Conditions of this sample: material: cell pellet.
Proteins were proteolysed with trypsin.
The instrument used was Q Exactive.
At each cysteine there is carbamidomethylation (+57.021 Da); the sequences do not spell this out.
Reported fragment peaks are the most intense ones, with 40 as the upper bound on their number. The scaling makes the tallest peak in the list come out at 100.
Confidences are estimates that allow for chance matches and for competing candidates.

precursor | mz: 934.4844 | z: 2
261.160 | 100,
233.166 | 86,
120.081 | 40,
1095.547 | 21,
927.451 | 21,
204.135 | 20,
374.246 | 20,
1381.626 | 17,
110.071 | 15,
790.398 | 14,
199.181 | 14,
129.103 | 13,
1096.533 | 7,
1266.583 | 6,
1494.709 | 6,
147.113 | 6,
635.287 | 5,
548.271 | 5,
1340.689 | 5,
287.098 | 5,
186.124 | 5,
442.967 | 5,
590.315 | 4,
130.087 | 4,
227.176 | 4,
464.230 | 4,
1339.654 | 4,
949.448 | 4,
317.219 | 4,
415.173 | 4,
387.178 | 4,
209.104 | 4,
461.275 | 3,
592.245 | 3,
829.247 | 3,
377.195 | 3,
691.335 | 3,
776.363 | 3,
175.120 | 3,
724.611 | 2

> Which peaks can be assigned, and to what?
mz,ion
110.071,H immonium
120.081,F immonium
129.103,y1-H2O
130.087,y1-NH3
147.113,y1
186.124,y2-H2O
199.181,internal-II-CO
204.135,y2
209.104,internal-AH
227.176,internal-II
233.166,a2
261.160,b2
287.098,internal-DGN
317.219,y3
374.246,b3
377.195,internal-PAHA
461.275,y5
464.230,y9²⁺
548.271,y11²⁺
590.315,y6
776.363,b15²⁺
790.398,y8
927.451,y9
1095.547,y11
1381.626,y14
1494.709,y15

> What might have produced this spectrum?
FIIIDGNPAHAEEGSLGK (high)

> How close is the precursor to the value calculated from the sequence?
That is an error of +3.6 ppm, since the calculated m/z is 934.4811.